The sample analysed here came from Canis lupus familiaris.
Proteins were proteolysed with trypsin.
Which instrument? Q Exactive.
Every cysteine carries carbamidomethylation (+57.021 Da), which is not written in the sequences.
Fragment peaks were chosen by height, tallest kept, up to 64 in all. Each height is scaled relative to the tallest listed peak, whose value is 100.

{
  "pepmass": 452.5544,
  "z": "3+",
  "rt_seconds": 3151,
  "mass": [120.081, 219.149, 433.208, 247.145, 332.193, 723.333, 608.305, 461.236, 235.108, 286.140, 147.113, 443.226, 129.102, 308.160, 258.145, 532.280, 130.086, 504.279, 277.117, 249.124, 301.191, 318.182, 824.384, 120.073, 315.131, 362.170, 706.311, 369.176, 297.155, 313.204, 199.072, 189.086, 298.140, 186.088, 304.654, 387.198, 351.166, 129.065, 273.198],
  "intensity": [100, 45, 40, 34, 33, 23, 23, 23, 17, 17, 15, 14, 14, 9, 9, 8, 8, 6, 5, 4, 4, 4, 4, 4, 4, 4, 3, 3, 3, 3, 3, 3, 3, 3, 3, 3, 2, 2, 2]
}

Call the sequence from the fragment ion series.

Precursor: m/z 452.5544; charge: 3+; neutral mass: 1354.641 Da.

In the y series, reading runs from the C-terminus and begins at water plus a proton (19.018):
y1 147.113: +128.095 = K
y3 332.193: +185.080 = possibly A + N, or G + Q (order not shown)
y4 461.236: +129.043 = E
y5 608.305: +147.069 = F
y6 723.333: +115.028 = D
y7 824.384: +101.051 = T
Between the last y ion and the whole peptide (MH+): 531.26 = an unread stretch

The b ladder begins at 1.007 (a proton) and is read from the N-terminus:
b2 247.145: +246.138 = possibly F + V (order not shown)
b3 318.182: +71.037 = A
b4 433.208: +115.026 = D
b5 532.280: +99.072 = V

What the steps support is [gap 246.138]ADVTDFE[gap 185.080]K; they leave the rest open.

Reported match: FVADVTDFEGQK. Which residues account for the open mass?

246.138 Da is FV, whose residues add up to 246.137.
185.080 Da is GQ, whose residues add up to 185.080.
Total: 1354.640 Da calculated, 1354.641 Da from the precursor.

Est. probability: 99%
Peak annotations: immonium F 120.081, a2 219.149, b4 433.208, b2 247.145, y3 332.193, y6 723.333, y5 608.305, y4 461.236, internal VAD 286.140, y1 147.113, y4-H2O 443.226, y1-H2O 129.102, y2-NH3 258.145, b5 532.280, y1-NH3 130.086, a5 504.279, internal FE 277.117, internal FE-CO 249.124, b3 318.182, y7 824.384, internal EGQ 315.131, y6^2 362.170, y6-NH3 706.311, internal GQ 186.088, y5^2 304.654